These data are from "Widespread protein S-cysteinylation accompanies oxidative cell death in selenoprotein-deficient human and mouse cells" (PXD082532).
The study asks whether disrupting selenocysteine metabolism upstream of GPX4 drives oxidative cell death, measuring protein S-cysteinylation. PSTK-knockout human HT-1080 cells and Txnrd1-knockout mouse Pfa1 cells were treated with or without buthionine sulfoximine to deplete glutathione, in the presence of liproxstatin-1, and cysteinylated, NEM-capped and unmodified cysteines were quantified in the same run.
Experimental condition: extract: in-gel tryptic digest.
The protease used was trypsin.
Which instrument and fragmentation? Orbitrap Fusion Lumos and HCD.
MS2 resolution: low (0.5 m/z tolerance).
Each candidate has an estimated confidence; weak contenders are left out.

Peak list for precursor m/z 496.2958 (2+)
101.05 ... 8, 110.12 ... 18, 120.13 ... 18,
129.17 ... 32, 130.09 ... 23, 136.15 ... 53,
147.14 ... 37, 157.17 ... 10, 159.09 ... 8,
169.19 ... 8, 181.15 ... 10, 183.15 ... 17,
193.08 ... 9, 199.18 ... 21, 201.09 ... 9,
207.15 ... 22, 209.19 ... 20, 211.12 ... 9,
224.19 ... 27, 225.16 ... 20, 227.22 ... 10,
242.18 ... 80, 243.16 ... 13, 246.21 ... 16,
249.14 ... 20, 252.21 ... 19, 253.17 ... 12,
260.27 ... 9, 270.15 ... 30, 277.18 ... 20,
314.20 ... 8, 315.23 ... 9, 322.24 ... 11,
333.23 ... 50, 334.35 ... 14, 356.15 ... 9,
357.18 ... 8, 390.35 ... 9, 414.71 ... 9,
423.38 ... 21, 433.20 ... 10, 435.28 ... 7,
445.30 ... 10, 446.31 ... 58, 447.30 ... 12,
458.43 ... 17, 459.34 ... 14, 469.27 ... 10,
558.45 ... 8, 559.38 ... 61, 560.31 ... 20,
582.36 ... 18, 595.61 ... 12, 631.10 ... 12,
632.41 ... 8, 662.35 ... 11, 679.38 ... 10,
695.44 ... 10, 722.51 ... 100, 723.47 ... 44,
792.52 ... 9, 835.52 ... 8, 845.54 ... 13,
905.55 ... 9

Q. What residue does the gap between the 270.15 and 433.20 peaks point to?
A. The two peaks differ by 163.05; this matches tyrosine (Y), residue mass 163.06.

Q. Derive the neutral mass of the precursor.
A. That works out to 990.577 Da: (m/z − 1.00728) × 2.

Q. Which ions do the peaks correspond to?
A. 147.14 = y(1) +K, 246.21 = y(2) +V, 333.23 = y(3) +S, 446.31 = y(4) +I, 559.38 = y(5) +I, 722.51 = y(6) +Y, 835.52 = y(7) +L, 157.17 = b(1) +[Acetyl]-N, 270.15 = b(2) +L, 433.20 = b(3) +Y, 845.54 = b(7), 315.23 = y(3)-H2O, 252.21 = b(2)-H2O, 129.17 = a(1), 242.18 = a(2), 136.15 = Imm-Y, 447.30 = y(4) isotope, 560.31 = y(5) isotope, 723.47 = y(6) isotope

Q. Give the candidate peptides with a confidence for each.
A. [Acetyl]-NLYIISVK [0.85]

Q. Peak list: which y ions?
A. y1, y2, y3, y4, y5, y6 and y7.

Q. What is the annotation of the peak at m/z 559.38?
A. The peak at m/z 559.38 is y(5): the last 5 residues (IISVK), charge 1+.

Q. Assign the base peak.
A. m/z 722.51: y(6), the last 6 residues (YIISVK), charge 1+.

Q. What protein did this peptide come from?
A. Large ribosomal subunit protein uL14 (RPL23, P62829, Homo sapiens), residues 36 to 43.